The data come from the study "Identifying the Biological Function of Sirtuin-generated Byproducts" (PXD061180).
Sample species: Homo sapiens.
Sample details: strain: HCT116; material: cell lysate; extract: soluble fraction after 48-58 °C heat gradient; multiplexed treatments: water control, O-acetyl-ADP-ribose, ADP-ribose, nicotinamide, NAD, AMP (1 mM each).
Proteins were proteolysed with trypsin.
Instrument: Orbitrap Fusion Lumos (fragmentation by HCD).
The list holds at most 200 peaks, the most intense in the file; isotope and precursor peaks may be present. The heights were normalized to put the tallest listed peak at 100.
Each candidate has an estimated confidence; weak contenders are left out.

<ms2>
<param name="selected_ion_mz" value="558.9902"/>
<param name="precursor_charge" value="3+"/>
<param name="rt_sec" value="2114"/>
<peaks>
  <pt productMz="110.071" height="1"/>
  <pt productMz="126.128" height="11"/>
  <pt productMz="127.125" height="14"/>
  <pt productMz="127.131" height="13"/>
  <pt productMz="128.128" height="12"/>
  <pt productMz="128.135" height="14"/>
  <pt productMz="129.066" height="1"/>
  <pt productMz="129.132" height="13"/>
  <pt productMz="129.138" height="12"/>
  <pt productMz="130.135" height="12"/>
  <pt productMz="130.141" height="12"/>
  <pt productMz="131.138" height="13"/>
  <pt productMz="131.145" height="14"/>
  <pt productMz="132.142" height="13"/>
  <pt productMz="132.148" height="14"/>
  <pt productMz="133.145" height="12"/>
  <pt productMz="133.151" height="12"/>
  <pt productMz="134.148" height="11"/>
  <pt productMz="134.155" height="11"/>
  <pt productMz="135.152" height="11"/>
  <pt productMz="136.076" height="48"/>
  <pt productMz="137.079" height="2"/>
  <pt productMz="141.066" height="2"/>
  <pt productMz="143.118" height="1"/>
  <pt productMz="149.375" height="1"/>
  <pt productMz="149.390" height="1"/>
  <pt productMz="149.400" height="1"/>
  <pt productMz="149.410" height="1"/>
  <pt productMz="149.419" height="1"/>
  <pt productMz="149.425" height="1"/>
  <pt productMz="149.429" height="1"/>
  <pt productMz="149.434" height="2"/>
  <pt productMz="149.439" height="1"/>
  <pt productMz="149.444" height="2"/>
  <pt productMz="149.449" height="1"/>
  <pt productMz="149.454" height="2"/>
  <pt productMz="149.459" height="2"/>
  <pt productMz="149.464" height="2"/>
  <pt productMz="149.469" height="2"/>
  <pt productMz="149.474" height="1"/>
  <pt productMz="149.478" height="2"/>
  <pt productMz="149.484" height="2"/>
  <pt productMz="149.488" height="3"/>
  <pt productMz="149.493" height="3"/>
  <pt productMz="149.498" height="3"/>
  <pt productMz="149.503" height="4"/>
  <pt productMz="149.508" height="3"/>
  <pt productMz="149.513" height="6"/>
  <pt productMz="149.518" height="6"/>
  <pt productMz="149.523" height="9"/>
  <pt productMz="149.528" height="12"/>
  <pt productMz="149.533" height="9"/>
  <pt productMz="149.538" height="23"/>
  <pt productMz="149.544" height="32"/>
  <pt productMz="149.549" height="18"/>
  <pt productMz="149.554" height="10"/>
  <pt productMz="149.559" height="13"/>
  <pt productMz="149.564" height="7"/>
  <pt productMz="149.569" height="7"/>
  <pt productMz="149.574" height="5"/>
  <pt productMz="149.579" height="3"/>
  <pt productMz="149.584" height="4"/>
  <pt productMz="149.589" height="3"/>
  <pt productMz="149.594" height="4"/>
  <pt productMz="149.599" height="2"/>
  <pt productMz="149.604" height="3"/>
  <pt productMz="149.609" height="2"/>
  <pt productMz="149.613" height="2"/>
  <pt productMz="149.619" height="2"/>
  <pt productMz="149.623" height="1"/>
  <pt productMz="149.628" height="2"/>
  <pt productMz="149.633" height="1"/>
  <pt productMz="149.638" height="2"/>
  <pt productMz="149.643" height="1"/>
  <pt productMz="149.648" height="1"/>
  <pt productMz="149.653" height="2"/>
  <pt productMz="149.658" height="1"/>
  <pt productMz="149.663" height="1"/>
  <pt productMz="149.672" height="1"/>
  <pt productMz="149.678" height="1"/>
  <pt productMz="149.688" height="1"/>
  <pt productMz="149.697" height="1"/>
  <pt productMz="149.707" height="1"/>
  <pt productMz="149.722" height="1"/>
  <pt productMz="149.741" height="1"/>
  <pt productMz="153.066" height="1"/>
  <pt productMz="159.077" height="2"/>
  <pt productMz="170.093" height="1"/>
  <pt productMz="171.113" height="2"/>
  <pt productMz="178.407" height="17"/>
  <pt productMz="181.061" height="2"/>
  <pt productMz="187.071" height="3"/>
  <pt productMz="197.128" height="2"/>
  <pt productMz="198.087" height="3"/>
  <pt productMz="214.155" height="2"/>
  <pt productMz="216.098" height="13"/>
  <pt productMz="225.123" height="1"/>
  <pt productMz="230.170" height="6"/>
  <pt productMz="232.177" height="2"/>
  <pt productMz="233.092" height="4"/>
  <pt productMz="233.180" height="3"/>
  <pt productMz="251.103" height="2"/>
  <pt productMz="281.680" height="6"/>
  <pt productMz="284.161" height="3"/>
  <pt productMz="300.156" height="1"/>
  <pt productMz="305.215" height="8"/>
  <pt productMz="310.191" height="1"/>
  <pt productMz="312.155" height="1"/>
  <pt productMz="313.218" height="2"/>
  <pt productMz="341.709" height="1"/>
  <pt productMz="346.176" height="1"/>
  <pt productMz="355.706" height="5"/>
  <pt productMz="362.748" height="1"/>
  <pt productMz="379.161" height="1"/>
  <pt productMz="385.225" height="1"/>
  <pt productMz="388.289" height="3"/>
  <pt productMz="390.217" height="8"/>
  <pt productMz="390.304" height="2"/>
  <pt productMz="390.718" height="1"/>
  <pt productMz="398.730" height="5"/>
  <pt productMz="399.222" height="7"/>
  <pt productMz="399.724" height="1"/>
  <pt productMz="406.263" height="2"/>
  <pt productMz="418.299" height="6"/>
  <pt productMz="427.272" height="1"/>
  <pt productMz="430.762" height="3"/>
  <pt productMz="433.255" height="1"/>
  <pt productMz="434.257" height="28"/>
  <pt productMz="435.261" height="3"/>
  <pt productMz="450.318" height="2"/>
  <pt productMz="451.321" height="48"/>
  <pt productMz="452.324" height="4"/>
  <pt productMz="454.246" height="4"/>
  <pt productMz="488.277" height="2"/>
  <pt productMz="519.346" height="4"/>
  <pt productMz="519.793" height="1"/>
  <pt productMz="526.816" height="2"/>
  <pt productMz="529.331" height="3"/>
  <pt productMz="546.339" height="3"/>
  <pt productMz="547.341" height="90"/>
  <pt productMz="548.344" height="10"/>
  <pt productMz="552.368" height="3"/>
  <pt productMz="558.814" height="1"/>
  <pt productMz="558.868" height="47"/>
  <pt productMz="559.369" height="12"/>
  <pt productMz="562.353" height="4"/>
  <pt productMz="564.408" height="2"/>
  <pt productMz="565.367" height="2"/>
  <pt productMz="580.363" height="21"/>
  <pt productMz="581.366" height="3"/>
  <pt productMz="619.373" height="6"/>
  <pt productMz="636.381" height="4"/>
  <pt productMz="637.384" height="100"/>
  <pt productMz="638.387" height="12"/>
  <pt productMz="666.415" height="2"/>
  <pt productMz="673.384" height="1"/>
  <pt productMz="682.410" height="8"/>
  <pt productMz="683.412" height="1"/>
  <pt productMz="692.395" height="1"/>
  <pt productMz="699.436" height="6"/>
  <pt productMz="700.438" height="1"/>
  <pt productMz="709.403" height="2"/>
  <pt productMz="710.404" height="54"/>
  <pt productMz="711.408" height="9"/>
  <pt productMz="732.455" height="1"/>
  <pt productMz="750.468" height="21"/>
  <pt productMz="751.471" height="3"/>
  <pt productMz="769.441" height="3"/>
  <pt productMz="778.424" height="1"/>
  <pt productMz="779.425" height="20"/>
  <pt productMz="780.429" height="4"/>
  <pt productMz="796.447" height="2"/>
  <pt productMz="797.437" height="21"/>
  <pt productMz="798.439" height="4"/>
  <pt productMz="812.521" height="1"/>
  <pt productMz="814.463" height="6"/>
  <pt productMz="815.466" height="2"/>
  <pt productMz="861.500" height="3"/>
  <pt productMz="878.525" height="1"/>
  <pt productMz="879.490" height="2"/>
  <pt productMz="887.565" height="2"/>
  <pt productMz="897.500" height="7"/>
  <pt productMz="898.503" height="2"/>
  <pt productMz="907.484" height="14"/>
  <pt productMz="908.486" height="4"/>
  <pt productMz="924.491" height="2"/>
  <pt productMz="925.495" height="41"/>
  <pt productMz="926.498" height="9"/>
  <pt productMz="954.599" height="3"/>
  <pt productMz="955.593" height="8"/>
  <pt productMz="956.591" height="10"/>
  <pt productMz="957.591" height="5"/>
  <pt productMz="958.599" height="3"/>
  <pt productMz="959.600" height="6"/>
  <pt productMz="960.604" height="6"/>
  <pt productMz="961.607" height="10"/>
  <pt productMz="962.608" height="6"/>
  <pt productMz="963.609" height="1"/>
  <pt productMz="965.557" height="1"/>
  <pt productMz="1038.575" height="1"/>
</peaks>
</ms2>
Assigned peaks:
- y1 +K(+304.21), 451.32
- y2 +E, 580.36
- y3 +G, 637.38
- y4 +L, 750.47
- y5 +Q, 878.53
- y6 +S, 965.56
- b1 +(+304.21)-E, 434.26
- b2 +L, 547.34
- b3 +Y, 710.40
- b4 +S, 797.44
- b5 +Q, 925.50
- b6 +L, 1038.58
- y2-H2O, 562.35
- y2-H2O 2+, 281.68
- y3-H2O, 619.37
- y3-H2O 2+, 310.19
- y4-H2O, 732.46
- y5-NH3, 861.50
- y5-H2O 2+, 430.76
- b2-H2O, 529.33
- b3-H2O, 692.40
- b4-H2O, 779.43
- b5-H2O, 907.48
- a1, 406.26
- a2, 519.35
- a3, 682.41
- a4, 769.44
- a5, 897.50
- internal-LG-CO, 143.12
- internal-GE-CO, 159.08
- internal-LG, 171.11
- internal-GE, 187.07
- internal-SQ-H2O, 198.09
- internal-SQ, 216.10
- internal-YS-H2O, 233.09
- internal-YS, 251.10
- internal-LGE, 300.16
- internal-YSQ, 379.16
- imm. Y, 136.08
- intact tag, 305.22
- reporter ion, 126.13
- reporter ion, 127.13
- reporter ion, 127.13
- reporter ion, 128.13
- reporter ion, 128.14
- reporter ion, 129.13
- reporter ion, 129.14
- reporter ion, 130.14
- reporter ion, 130.14
- reporter ion, 131.14
- reporter ion, 131.15
- reporter ion, 132.14
- reporter ion, 132.15
- reporter ion, 133.15
- reporter ion, 133.15
- reporter ion, 134.15
- reporter ion, 134.16
- reporter ion, 135.15
- imm. Y isotope, 137.08
- b1 isotope, 435.26
- y1 isotope, 452.32
- b2 isotope, 548.34
- y2 isotope, 581.37
- y3 isotope, 638.39
- a3 isotope, 683.41
- b3 isotope, 711.41
- y4 isotope, 751.47
- b4-H2O isotope, 780.43
- b4 isotope, 798.44
- a5 isotope, 898.50
- b5-H2O isotope, 908.49
- b5 isotope, 926.50
Candidates, best first:
* (+304.21)-ELYSQLGEK(+304.21)	firm, 99%
Molecular formula: C63[13C]14H125N13[15N]4O23
Error: +0.1 ppm
Bonds covered: 8 of 8
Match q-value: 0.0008
Neutral mass: 1673.949 Da